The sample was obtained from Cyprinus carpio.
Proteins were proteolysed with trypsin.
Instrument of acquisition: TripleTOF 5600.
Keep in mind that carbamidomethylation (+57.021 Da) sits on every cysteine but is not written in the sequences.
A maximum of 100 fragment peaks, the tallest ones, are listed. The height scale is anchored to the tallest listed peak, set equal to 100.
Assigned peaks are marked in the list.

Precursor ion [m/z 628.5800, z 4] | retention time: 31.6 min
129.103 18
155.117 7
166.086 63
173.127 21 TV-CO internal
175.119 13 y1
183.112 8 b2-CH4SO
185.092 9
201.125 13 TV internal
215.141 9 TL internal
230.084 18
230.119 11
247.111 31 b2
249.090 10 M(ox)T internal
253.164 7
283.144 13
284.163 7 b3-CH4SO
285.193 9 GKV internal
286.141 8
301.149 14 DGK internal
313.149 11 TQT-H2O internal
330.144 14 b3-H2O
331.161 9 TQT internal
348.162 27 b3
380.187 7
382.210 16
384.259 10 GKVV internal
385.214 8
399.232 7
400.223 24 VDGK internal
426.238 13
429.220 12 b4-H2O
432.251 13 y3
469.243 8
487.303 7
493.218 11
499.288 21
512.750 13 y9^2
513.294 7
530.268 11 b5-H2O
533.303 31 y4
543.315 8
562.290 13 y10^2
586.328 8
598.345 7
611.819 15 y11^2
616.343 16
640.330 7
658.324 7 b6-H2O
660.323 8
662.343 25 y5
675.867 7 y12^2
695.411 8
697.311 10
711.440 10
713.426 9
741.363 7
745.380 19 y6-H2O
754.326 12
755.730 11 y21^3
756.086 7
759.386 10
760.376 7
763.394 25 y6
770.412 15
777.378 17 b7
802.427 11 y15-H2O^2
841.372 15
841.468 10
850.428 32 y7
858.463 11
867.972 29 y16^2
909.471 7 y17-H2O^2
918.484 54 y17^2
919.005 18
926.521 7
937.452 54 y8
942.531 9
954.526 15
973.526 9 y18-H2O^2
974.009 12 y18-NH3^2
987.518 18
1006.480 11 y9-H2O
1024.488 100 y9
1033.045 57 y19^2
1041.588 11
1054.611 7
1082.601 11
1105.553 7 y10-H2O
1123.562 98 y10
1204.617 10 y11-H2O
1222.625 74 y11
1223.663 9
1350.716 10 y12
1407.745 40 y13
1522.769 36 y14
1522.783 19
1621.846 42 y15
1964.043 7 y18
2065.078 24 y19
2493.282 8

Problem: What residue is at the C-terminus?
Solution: Arginine, symbol R.

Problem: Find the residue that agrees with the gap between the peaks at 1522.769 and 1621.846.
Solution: Taking the difference yields 99.077, in agreement with valine (V), residue mass 99.068.

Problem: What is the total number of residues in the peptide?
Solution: Residue count: 23.

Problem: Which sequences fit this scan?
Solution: {"VM(ox)TVTQTLVDGKVVSSSTETKER": "high, 99%"}

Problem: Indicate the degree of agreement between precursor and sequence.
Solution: m/z (calc) = 628.5797; error = +0.4 ppm.